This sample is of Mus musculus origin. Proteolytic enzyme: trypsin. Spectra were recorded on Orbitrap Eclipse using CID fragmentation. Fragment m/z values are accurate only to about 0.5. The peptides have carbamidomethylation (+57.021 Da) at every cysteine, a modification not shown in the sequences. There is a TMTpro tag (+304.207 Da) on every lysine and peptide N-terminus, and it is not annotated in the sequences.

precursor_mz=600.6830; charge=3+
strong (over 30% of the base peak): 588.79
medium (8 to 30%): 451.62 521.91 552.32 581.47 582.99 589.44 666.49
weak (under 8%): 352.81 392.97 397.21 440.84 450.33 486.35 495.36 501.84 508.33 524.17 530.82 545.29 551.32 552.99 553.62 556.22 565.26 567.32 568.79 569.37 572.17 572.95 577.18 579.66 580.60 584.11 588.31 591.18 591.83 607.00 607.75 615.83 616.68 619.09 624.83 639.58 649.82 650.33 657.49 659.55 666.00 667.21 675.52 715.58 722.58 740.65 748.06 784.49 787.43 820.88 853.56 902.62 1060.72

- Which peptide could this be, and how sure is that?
  LGLAQDSATSTK [99%]

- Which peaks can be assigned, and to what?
  b3+ at 588.79, y1+ at 451.62, b11-H2O++ at 666.49, b9++ at 581.47, y2+ at 552.32, b8-H2O++ at 521.91, y3+ at 639.58, y4+ at 740.65, b11++ at 675.52, b7++ at 495.36, y9++ at 607.00, b6+ at 902.62, b4+ at 659.55, b8+ at 1060.72